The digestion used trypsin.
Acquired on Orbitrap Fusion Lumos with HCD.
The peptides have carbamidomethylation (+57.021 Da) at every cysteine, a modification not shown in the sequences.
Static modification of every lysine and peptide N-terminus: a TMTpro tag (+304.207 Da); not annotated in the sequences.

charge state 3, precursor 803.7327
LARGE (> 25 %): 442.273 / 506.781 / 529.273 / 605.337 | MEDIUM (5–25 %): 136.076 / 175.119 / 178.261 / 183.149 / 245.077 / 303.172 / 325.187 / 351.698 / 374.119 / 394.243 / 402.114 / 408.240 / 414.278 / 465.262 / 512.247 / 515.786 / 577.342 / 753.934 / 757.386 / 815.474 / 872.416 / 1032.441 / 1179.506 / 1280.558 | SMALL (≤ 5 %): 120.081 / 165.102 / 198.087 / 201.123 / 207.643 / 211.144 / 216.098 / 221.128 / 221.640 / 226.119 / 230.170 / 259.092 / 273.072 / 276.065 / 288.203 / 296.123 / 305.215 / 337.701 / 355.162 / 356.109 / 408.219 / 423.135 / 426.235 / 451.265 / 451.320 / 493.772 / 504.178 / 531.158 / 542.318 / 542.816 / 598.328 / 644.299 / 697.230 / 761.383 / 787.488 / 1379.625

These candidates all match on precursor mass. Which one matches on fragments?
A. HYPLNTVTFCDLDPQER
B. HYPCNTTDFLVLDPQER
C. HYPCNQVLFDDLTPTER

HYPLNTVTFCDLDPQER, listed as A.

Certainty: 0.99
Identified fragments: y1 (175.119) | y4 (529.273) | y5 (644.299) | y6 (757.386) | y7 (872.416) | y8 (1032.441) | y9 (1179.506) | y10 (1280.558) | y11 (1379.625) | b1 (442.273) | b1(2+) (221.640) | b2 (605.337) | b2(2+) (303.172) | b3(2+) (351.698) | b4 (815.474) | b4(2+) (408.240) | b5(2+) (465.262) | b6(2+) (515.786) | y4-17 (512.247) | b6-18(2+) (506.781) | a1 (414.278) | a2 (577.342) | int(PL-28) (183.149) | int(NT-18) (198.087) | int(TV) (201.123) | int(PL) (211.144) | int(NT) (216.098) | int(PQ) (226.119) | int(CD) (276.065) | int(PLN) (325.187) | int(PQE) (355.162) | int(FCD) (423.135) | int(PLNT) (426.235) | int(CDLD) (504.178) | immonium F (120.081) | immonium Y (136.076) | cleaved tag (305.215)